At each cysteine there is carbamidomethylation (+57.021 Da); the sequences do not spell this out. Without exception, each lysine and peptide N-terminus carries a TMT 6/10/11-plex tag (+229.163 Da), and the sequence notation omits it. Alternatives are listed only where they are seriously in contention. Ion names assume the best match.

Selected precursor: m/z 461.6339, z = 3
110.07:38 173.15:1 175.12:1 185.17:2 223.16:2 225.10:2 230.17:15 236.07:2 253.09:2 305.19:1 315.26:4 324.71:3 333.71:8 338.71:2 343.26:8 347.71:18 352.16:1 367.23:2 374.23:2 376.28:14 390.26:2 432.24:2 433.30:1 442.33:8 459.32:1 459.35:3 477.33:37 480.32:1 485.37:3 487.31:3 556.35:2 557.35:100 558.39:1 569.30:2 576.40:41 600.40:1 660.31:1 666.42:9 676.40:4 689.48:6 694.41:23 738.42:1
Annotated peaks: y1 (376.28) | y2 (477.33) | y3 (576.40) | y4 (689.48) | b1 (343.26) | b2 (442.33) | b3 (557.35) | b4 (694.41) | b4 2+ (347.71) | y2-H2O (459.32) | y3-H2O (558.39) | b4-H2O (676.40) | b4-H2O 2+ (338.71) | a1 (315.26) | a4 (666.42) | int. DH-CO (225.10) | int. DH (253.09) | int. VDH (352.16) | immonium H (110.07) | whole tag (230.17)
Peptide candidates:
1) IVDHIVTK, 99%
Mods: only the fixed ones; Formula: C58[13C]8H113N13[15N]2O16; Calculated mass: 1381.8699 Da; Error: +7.2 ppm; Matched intensity: 88%; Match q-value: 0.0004; Taxon: Desulfitobacterium hafniense; Precursor neutral mass: 1381.880 Da; Residues whose order the peaks leave open: none

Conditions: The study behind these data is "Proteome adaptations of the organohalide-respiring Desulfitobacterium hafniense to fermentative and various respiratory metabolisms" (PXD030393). The sample was taken from Desulfitobacterium hafniense DCB-2. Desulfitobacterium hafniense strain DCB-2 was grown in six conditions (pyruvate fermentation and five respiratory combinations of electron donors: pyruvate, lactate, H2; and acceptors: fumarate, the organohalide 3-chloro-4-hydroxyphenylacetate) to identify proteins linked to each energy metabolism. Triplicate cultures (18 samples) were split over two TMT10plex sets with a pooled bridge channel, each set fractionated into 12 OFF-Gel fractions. Enzyme used for proteolysis: trypsin. The peptide ions were fragmented by HCD; the mass spectrometer was Orbitrap Fusion Lumos.